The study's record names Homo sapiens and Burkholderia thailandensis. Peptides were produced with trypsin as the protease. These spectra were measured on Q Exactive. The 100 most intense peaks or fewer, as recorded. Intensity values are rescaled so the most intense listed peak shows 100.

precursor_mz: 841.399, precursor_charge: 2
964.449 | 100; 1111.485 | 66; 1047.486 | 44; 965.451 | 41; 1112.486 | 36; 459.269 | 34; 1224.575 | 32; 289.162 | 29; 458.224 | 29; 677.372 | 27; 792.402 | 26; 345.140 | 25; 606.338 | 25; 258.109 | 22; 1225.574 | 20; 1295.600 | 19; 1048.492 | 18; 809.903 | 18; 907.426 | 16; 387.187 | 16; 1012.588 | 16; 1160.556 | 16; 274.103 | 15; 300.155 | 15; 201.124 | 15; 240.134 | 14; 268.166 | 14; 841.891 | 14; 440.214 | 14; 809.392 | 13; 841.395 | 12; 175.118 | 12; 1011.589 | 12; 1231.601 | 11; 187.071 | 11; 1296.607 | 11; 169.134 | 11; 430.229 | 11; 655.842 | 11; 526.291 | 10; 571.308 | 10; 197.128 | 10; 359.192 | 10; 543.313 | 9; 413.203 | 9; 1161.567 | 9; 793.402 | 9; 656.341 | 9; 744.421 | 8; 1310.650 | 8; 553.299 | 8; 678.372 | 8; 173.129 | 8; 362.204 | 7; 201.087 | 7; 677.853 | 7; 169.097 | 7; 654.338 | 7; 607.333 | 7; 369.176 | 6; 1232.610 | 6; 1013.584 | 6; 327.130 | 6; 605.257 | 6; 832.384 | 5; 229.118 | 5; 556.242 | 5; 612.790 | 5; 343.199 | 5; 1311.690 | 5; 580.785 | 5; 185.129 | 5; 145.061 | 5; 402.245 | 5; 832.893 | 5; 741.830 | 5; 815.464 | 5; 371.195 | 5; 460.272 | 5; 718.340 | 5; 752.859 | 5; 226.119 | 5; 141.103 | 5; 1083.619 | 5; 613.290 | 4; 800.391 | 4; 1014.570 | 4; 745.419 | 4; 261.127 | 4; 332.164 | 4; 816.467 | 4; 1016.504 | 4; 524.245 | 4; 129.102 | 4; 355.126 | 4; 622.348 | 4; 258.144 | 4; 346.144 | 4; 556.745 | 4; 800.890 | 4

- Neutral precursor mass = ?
  Result 1680.783 Da; calc: (m/z − 1.00728) × 2.

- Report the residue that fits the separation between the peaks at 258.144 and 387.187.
  The step is 129.043; glutamate (E) has residue mass 129.043 and matches it.

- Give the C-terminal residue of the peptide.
  R = arginine.

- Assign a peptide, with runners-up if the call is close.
  LSGEALM[Oxidation]GDDAFGINR 99%

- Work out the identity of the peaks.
  SG internal 145.061; a2 173.129; y1 175.118; AL internal 185.129; GE internal 187.071; EA internal 201.087; b2 201.124; b3-H2O 240.134; GEA internal 258.109; b3 258.144; LM[Oxidation] internal 261.127; SGE internal 274.103; y2 289.162; ALM[Oxidation] internal 332.164; SGEA internal 345.140; SGEA internal 13C 346.144; a4 359.192; b4-H2O 369.176; GEAL internal 371.195; b4 387.187; y3 402.245; a5 430.229; b5-H2O 440.214; b5 458.224; y4 459.269; y4 13C 460.272; y10-CH4SO++ 524.245; a6 543.313; b6-H2O 553.299; y10++ 556.242; y10++ 13C 556.745; b6 571.308; y11-CH4SO++ 580.785; y5 606.338; y11++ 612.790; y11++ 13C 613.290; y6 677.372; y6 13C 678.372; b7 718.340; y7 792.402; y7 13C 793.402; prec-CH4SO++ 809.392; prec-H2O++ 832.384; prec-H2O++ 13C 832.893; prec++ 841.395; prec++ 13C 841.891; y8 907.426; y9 964.449; y9 13C 965.451; y10-CH4SO 1047.486; y10-CH4SO 13C 1048.492; y10 1111.485; y10 13C 1112.486; y11 1224.575; y11 13C 1225.574; y12-CH4SO 1231.601; y12-CH4SO 13C 1232.610; y12 1295.600; y12 13C 1296.607

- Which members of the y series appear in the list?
  y1, y2, y3, y4, y5, y6, y7, y8, y9, y10, y11 and y12.

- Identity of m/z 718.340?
  The peak at m/z 718.340 comes from b7, that is, the first 7 residues (LSGEALM), charge 1+.

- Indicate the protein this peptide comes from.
  Uridylate kinase (pyrH, Q2SWZ6, Burkholderia thailandensis), residues 12 to 27.

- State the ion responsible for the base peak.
  m/z 964.449 is identified as y9, representing the last 9 residues (GDDAFGINR), charge 1+.